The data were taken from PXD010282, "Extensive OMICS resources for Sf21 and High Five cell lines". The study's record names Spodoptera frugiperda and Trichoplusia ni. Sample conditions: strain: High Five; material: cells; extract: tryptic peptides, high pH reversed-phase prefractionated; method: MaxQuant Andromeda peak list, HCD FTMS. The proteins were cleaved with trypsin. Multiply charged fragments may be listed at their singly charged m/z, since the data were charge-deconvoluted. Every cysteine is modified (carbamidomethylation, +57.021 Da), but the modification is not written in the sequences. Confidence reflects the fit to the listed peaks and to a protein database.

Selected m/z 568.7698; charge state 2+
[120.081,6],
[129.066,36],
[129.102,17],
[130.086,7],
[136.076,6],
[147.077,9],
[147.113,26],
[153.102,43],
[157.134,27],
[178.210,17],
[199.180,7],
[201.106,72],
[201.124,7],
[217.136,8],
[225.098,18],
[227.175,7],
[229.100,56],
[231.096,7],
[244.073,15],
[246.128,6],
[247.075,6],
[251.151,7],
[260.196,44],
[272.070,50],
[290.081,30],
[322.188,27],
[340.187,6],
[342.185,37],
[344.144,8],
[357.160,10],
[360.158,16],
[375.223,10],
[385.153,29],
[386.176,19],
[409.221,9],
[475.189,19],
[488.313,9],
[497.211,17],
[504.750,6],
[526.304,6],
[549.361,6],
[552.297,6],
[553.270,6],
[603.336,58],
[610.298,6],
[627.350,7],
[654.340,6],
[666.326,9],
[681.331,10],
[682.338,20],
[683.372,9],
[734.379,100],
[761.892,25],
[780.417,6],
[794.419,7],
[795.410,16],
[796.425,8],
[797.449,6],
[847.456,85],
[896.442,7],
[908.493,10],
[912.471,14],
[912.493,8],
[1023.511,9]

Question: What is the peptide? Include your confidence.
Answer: ECLMDLDLK
ID confidence: confident, 99%

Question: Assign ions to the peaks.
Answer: 147.113 -> y1, 260.196 -> y2, 375.223 -> y3, 488.313 -> y4, 603.336 -> y5, 734.379 -> y6, 847.456 -> y7, 290.081 -> b2, 129.102 -> y1-18, 130.086 -> y1-17, 272.070 -> b2-18, 385.153 -> b3-18, 344.144 -> int(DLD), 360.158 -> int(LMD), 475.189 -> int(MDLD)

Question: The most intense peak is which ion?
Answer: Peak m/z 734.379 -> y6: the last 6 residues (MDLDLK), charge 1+.

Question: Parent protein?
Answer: SFRICE_000837 (SFRICE_000837, A0A2H1VKX4, Spodoptera frugiperda), residues 710 to 718 (other genes whose proteins hold it: 2).

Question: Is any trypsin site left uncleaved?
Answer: Zero.

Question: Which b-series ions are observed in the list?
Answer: b2.